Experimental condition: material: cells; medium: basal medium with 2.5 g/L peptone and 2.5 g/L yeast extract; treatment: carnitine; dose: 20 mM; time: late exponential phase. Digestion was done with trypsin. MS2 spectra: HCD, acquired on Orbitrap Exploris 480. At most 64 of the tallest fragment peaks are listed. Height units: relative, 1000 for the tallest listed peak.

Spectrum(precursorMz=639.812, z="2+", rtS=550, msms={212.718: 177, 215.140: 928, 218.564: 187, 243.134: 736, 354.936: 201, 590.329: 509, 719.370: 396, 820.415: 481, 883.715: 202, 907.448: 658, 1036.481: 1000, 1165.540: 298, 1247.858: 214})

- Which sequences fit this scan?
  IEESTETLNSR 0.99

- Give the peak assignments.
  590.33 (y5), 719.37 (y6), 820.42 (y7), 907.45 (y8), 1036.48 (y9), 1165.54 (y10), 243.13 (b2), 215.14 (a2)

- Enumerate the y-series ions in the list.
  y5, y6, y7, y8, y9 and y10.

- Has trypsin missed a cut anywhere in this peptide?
  Count: 0.